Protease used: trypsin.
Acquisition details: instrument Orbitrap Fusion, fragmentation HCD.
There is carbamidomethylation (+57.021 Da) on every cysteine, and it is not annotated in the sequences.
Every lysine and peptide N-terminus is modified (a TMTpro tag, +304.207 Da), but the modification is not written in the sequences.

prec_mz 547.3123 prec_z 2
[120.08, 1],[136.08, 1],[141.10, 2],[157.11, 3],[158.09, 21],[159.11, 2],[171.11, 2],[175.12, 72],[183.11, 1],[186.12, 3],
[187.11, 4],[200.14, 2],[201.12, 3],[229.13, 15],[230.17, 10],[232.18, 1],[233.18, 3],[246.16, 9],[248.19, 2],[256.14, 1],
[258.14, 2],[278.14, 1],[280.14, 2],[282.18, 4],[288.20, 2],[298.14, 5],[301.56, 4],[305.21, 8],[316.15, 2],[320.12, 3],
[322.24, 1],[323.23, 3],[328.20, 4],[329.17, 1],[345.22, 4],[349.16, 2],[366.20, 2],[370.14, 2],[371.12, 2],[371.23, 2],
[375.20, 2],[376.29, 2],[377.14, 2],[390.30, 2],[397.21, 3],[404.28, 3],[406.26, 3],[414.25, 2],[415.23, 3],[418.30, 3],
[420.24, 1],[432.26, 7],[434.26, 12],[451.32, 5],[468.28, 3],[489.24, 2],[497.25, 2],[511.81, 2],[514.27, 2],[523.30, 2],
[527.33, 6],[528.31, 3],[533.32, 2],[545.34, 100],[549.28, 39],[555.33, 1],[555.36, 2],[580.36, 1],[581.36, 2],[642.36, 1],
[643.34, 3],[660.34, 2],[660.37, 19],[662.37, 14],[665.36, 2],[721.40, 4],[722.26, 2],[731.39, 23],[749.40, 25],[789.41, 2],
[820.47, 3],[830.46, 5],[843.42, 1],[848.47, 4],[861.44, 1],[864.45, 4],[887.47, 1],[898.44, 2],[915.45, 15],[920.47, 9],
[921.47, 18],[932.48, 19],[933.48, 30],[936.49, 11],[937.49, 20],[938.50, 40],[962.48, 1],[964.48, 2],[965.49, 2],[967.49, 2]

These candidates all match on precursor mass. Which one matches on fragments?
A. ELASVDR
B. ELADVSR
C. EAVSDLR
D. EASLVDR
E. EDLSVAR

E
Matched b and y ions per candidate: 3 for A, 3 for B, 4 for C, 3 for D and 11 for E.

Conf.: 99%
Matched peaks:
* 175.12 = y1 +R
* 246.16 = y2 +A
* 345.22 = y3 +V
* 432.26 = y4 +S
* 545.34 = y5 +L
* 660.37 = y6 +D
* 434.26 = b1 +E
* 549.28 = b2 +D
* 662.37 = b3 +L
* 749.40 = b4 +S
* 848.47 = b5 +V
* 157.11 = y1-H2O
* 158.09 = y1-NH3
* 229.13 = y2-NH3
* 328.20 = y3-NH3
* 414.25 = y4-H2O
* 415.23 = y4-NH3
* 527.33 = y5-H2O
* 528.31 = y5-NH3
* 642.36 = y6-H2O
* 643.34 = y6-NH3
* 731.39 = b4-H2O
* 830.46 = b5-H2O
* 406.26 = a1
* 721.40 = a4
* 820.47 = a5
* 159.11 = internal SV-CO
* 171.11 = internal VA
* 183.11 = internal LS-H2O
* 187.11 = internal SV
* 201.12 = internal LS
* 258.14 = internal SVA
* 298.14 = internal DLS-H2O
* 316.15 = internal DLS
* 371.23 = internal LSVA
* 305.21 = intact tag